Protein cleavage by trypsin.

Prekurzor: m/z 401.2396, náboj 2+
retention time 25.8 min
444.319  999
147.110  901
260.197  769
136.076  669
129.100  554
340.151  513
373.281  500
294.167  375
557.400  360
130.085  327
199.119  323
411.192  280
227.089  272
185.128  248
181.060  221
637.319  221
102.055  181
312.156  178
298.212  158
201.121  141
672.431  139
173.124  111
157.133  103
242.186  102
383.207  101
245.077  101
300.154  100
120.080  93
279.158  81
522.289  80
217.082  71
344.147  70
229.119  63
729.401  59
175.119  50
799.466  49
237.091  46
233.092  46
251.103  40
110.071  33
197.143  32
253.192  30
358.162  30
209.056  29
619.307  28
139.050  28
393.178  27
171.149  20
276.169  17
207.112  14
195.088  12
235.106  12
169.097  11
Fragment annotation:
m/z 444.319: y4
m/z 260.197: y2
m/z 340.151: b3-H2O
m/z 373.281: y3
m/z 557.400: y5
m/z 130.085: y1-NH3
m/z 411.192: b4-H2O
m/z 185.128: internal-LA
m/z 102.055: a1
m/z 298.212: internal-LAL
m/z 672.431: y6
m/z 157.133: internal-LA-CO
m/z 242.186: y2-H2O
m/z 245.077: b2
m/z 300.154: internal-DLA
m/z 217.082: a2
m/z 229.119: internal-DL
m/z 358.162: b3
Possible sequences: {"EDLALLK": "confident"}
Mods: none; Elemental formula: C36H64N8O12; Calculated mass: 800.4644 Da; Mass error: +0.3 ppm; Matched intensity: 50%; Bonds covered: 5 of 6; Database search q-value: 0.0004; Residues whose order the peaks leave open: L6-K7